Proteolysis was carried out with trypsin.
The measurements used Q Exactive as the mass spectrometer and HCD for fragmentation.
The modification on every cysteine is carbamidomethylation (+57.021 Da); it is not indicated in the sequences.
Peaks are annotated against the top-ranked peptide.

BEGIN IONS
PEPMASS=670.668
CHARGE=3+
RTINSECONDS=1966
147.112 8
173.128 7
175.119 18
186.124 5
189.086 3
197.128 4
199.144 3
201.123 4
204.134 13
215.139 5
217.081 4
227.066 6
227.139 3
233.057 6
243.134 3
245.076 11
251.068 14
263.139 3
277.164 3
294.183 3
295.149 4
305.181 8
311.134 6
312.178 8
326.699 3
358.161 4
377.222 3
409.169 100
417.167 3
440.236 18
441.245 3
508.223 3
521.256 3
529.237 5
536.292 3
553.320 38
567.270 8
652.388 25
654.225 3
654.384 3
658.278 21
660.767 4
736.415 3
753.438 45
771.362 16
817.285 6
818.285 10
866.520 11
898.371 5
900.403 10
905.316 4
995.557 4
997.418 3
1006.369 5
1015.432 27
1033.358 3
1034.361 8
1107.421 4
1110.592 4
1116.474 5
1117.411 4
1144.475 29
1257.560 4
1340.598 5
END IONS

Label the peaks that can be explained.
mz,ion
753.438,y6
553.320,y4
1144.475,b9
1015.432,b8
652.388,y5
658.278,b5
175.119,y1
440.236,y3
771.362,b6
245.076,internal-ED
866.520,y7
900.403,b7
312.178,y2
173.128,internal-TV-CO
227.066,internal-ED-H2O
529.237,b4
1340.598,b11-H2O
215.139,internal-LT
1116.474,a9
995.557,y8
1257.560,b10
217.081,internal-ED-CO
1110.592,y9
358.161,internal-LED
197.128,internal-LT-H2O
295.149,y2-NH3
201.123,internal-TV
997.418,b8-H2O
243.134,internal-EL
326.699,y5++
277.164,y4++
377.222,y6++
736.415,y6-NH3
508.223,b8++
536.292,y4-NH3

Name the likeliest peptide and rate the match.
ERNEELEDELTVLQHR [99%]

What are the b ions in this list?
b4, b5, b6, b7, b8, b9 and b10.

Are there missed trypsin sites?
1, C-terminal to R2.